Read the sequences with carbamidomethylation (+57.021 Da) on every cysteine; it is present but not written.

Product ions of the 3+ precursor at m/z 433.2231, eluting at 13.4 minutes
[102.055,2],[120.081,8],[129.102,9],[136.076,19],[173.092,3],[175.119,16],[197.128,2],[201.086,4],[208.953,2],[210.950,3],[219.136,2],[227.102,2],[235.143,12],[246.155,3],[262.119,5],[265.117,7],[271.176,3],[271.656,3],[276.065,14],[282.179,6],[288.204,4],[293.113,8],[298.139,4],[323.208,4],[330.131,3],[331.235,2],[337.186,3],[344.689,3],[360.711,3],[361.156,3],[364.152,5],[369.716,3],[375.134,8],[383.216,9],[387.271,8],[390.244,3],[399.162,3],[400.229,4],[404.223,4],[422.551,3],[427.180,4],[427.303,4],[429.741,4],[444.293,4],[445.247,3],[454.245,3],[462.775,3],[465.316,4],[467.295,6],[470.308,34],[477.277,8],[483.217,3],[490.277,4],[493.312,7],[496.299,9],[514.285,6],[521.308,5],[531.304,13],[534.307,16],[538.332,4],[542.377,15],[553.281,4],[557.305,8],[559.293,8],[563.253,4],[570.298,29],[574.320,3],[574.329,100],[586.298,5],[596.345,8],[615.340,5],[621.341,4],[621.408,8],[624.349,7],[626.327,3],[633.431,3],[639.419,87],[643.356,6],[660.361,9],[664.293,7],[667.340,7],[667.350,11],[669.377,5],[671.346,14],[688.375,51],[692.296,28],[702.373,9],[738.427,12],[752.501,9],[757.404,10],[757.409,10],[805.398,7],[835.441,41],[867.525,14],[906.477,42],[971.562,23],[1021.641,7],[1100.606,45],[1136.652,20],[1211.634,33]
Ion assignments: 102.055 is imm(E) | 120.081 is imm(F) | 136.076 is imm(Y) | 175.119 is y1+ | 235.143 is a2+ | 344.689 is y6++ | 364.152 is int YEA | 390.244 is y3+ | 477.277 is y4+ | 557.305 is y5-NH3+ | 574.329 is y5+ | 671.346 is y6-NH3+ | 688.375 is y6+ | 835.441 is y7+ | 906.477 is y8+
Leading candidate: VYEAFNPSSKR
Confidence: 99%
Calculated monoisotopic mass: 1296.6463 Da
Bond coverage: 7 of 10
From protein: Uncharacterized protein (CHLRE_17g721300v5, A8J6F2)
Residues: 102-112
Looks chimeric with: AQEIREEGVLR, 3+, precursor 433.91. Ions: 288.204 is y2+ | 387.271 is y3+ | 444.293 is y4+ | 702.373 is y6+ | 971.562 is y8+ | 1100.606 is y9+

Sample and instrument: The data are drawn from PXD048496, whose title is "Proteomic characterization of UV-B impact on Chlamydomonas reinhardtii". Organism(s): Chlamydomonas reinhardtii. Sample details: material: cells, membrane-enriched pellet; treatment: control (UV-B blocked); time: 16 h; medium: High Salt Medium. Digestion of the proteins employed trypsin. Spectra were acquired on Q Exactive HF.